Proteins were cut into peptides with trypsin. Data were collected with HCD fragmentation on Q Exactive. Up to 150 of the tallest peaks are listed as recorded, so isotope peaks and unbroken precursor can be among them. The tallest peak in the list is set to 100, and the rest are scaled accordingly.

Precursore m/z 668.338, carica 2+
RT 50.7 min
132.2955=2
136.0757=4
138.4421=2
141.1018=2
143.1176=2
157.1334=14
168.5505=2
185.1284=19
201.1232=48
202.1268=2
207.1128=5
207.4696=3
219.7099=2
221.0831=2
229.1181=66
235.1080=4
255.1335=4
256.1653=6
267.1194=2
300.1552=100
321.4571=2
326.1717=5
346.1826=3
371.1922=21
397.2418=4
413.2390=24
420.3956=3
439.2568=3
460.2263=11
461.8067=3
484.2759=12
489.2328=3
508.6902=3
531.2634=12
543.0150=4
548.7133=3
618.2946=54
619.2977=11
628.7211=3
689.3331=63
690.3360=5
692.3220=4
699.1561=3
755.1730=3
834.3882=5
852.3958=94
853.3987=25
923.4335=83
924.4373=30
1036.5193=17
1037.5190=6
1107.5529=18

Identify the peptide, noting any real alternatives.
  DIALAYASANGGGR, 99%

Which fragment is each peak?
300.1552 b3, 852.3958 y9, 923.4335 y10, 229.1181 b2, 689.3331 y8, 618.2946 y7, 201.1232 a2, 924.4373 y10 M+1, 853.3987 y9 M+1, 413.2390 b4, 185.1284 IA internal, 1107.5529 y12, 1036.5193 y11, 157.1334 IA-CO internal, 484.2759 b5, 531.2634 y6, 460.2263 y5, 619.2977 y7 M+1, 256.1653 ALA internal, 1037.5190 y11 M+1, 834.3882 y9-H2O, 207.1128 AY-CO internal, 690.3360 y8 M+1, 235.1080 AY internal, 136.0757 imm Y, 346.1826 y4, 202.1268 a2 M+1

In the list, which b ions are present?
b2, b3, b4 and b5.

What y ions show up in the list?
y4, y5, y6, y7, y8, y9, y10, y11 and y12.

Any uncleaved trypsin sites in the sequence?
Zero.